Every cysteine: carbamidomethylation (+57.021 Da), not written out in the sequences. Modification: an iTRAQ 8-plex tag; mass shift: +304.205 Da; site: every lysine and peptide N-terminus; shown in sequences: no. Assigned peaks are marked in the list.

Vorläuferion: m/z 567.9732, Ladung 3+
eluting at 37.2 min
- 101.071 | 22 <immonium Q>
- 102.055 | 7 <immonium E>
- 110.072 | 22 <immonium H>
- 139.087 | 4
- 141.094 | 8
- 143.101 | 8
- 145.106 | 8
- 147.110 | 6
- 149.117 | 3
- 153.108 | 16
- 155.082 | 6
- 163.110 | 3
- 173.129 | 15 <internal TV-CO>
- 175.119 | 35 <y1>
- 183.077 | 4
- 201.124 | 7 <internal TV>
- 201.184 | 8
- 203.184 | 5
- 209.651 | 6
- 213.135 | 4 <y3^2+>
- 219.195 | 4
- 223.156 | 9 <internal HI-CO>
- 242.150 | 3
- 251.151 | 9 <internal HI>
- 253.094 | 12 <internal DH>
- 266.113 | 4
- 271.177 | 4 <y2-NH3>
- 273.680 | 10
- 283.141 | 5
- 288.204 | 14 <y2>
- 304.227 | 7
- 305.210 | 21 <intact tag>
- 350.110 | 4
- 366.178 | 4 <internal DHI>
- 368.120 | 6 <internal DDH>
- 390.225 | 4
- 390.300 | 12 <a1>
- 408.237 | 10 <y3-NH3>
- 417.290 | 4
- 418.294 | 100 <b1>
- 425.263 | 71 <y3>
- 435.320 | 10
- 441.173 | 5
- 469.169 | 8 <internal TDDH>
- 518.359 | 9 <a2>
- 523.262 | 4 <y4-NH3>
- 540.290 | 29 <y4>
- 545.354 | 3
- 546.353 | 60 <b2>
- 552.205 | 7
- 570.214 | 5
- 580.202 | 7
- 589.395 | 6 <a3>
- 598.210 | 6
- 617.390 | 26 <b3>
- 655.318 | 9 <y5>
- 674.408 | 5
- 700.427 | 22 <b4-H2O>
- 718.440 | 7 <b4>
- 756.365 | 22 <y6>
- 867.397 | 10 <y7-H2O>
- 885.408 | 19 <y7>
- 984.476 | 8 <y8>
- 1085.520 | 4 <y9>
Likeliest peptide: LQATVETDDHIR
How sure: high
Mods: only the fixed ones
Calculated monoisotopic mass: 1700.9000 Da
Matched intensity: 78%
Cleavages seen: 11 of 11
From protein: Lipopolysaccharide-responsive and beige-like anchor protein (Lrba, A0A0G2JYR4)
Protein positions: 2792-2803
Observed mass: 1700.898 Da
Order not shown by the fragments: none

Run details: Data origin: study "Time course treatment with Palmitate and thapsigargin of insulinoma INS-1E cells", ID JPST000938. Derived from Rattus rattus. Recorded for this sample: material: INS-1E insulinoma cells; strain: INS-1E. The sample was digested using trypsin. Instrument: LTQ Orbitrap Velos (fragmentation by HCD).